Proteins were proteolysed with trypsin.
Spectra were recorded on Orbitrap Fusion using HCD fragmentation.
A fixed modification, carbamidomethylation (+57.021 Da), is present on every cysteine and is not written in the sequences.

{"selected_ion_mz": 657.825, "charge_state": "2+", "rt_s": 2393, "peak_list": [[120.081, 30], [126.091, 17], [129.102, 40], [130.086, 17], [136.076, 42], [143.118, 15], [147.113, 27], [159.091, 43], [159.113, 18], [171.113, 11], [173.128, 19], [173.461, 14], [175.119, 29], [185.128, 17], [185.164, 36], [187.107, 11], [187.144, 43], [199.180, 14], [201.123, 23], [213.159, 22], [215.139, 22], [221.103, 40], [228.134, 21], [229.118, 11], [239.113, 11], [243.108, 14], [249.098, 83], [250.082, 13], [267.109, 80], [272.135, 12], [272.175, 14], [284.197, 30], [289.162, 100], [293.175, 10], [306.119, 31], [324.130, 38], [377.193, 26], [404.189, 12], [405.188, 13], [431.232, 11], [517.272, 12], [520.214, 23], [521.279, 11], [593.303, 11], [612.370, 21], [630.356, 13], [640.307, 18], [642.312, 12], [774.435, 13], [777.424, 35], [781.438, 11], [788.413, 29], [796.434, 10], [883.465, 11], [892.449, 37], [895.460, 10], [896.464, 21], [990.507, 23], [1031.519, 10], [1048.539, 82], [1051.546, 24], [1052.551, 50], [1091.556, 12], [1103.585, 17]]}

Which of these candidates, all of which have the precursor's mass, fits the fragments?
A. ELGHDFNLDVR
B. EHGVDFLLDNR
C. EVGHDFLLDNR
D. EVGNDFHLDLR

EHGVDFLLDNR, labeled B. Count the b and y ions that match: 2 for A, 11 for B, 9 for C and 3 for D.

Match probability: 0.99
Annotation: 120.08 imm. F | 175.12 y1 | 201.12 internal LD-CO | 229.12 internal LD | 239.11 a2 | 249.10 b2-H2O | 267.11 b2 | 272.14 y2-NH3 | 289.16 y2 | 306.12 b3-H2O | 324.13 b3 | 404.19 y3 | 405.19 b4-H2O | 517.27 y4 | 520.21 b5-H2O | 593.30 y10++ | 630.36 y5 | 777.42 y6 | 892.45 y7 | 1031.52 y9-NH3 | 1048.54 y9